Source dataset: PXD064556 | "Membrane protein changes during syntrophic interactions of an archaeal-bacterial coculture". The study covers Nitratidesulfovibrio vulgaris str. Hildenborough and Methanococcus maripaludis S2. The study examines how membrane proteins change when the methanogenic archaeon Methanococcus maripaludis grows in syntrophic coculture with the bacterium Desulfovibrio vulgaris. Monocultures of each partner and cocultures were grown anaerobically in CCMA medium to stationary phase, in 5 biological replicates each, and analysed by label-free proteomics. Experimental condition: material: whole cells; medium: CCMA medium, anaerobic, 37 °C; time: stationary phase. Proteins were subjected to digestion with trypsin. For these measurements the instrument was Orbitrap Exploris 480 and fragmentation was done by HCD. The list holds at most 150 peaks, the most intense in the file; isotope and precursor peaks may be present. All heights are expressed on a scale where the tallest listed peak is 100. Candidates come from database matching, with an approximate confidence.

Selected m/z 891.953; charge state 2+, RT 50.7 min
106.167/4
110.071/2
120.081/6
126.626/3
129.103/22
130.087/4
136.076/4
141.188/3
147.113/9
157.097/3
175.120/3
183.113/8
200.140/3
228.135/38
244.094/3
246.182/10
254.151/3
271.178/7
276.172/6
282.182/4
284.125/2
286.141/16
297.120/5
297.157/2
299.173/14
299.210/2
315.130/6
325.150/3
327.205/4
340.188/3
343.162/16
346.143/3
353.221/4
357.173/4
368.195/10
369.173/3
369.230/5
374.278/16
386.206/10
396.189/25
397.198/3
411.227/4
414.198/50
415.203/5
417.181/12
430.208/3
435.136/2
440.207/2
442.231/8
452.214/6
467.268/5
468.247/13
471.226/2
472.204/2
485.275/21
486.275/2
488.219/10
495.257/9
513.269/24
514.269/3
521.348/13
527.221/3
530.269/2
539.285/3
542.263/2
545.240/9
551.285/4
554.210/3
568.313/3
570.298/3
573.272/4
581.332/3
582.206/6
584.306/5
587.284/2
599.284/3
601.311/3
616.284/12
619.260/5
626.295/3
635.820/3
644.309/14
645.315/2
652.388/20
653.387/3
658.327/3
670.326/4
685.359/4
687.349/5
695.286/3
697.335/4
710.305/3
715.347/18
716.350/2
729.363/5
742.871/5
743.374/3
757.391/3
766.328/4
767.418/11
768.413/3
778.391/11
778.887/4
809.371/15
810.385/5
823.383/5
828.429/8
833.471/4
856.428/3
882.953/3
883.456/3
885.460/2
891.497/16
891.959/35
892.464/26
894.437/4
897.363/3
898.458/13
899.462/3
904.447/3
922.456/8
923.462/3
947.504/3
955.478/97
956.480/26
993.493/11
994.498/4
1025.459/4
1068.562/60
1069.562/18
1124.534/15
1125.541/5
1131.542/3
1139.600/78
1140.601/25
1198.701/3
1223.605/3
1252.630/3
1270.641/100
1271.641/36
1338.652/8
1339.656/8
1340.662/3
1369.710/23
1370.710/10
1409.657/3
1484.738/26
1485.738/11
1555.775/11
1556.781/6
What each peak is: y1 (147.113) | y2 (246.182) | y3 (374.278) | y4 (521.348) | y5 (652.388) | y6 (767.418) | y7 (898.458) | y8 (955.478) | y9 (1068.562) | y10 (1139.600) | y10^2+ (570.298) | y11 (1270.641) | y11^2+ (635.820) | y12 (1369.710) | y12^2+ (685.359) | y13 (1484.738) | y13^2+ (742.871) | y14 (1555.775) | y14^2+ (778.391) | y16^2+ (856.428) | b3 (228.135) | b4 (299.173) | b5 (414.198) | b6 (513.269) | b7 (644.309) | b8 (715.347) | b9 (828.429) | b10 (885.460) | y1-H2O (129.103) | y1-NH3 (130.087) | y11-H2O (1252.630) | b5-H2O (396.189) | b6-H2O (495.257) | b7-H2O (626.295) | b8-H2O (697.335) | b16-NH3^2+ (810.385) | a3 (200.140) | a4 (271.178) | a5 (386.206) | a6 (485.275) | a8 (687.349) | precursor-H2O^2+ (882.953) | precursor^2+ (891.959) | int. GV (157.097) | int. FK (276.172) | int. VAD (286.141) | int. GVAD (343.162) | int. DVM (346.143) | int. ADVM (417.181) | int. GMDM (435.136) | imm(F) (120.081) | b5 iso1 (415.203) | a6 iso1 (486.275) | b6 iso1 (514.269) | b7 iso1 (645.315) | y5 iso1 (653.387) | b8 iso1 (716.350) | y13^2+ iso1 (743.374) | y14^2+ iso1 (778.887) | precursor-H2O^2+ iso1 (883.456) | precursor^2+ iso1 (892.464) | y7 iso1 (899.462) | y8 iso1 (956.480) | y9 iso1 (1069.562) | y10 iso1 (1140.601) | y11 iso1 (1271.641) | y12 iso1 (1370.710) | y13 iso1 (1485.738) | y14 iso1 (1556.781)
Call: AGVADVMALGMDMFKVK, probability 0.99
Elemental formula: C78H131N19O22S3; Calculated mass: 1781.8878 Da; Cleavages seen: 15 of 16; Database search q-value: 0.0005; Protein's organism: Nitratidesulfovibrio vulgaris; Specificity: one end was not made by the enzyme; Order not shown by the fragments: G2-V3